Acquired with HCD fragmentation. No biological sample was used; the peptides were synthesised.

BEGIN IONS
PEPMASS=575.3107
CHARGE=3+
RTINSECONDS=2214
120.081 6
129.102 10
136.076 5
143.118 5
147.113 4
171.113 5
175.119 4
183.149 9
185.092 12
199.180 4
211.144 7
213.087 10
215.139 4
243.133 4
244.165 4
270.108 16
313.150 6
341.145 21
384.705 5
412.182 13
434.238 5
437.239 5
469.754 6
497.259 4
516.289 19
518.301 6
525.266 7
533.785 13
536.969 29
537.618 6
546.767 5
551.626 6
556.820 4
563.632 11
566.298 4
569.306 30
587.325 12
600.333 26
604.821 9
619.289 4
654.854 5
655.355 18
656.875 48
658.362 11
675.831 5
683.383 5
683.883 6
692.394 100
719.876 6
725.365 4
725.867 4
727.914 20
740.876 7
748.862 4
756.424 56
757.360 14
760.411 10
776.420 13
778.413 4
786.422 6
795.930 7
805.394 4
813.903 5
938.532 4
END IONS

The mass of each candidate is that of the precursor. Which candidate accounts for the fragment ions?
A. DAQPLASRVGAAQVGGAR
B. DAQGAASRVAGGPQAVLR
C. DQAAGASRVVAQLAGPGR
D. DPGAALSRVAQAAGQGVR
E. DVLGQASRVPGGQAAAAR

D = DPGAALSRVAQAAGQGVR. Matched fragment ions of the b and y series: 11 for A, 2 for B, 2 for C, 23 for D and 3 for E.

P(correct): 0.98
What each peak is:
  143.118 int(VA-28)
  171.113 int(VA)
  175.119 y1
  185.092 a2
  213.087 b2
  270.108 b3
  313.150 a4
  341.145 b4
  384.705 b8(2+)
  412.182 b5
  434.238 b9(2+)
  469.754 b10(2+)
  516.289 y5
  525.266 b6
  533.785 b11(2+)
  536.969 y17(3+)
  556.820 y11(2+)
  569.306 b12(2+)
  587.325 y6
  600.333 y12(2+)
  604.821 b13(2+)
  656.875 y13(2+)
  658.362 y7
  683.383 y14-18(2+)
  683.883 y14-17(2+)
  692.394 y14(2+)
  725.867 b16(2+)
  727.914 y15(2+)
  756.424 y16(2+)
  786.422 y8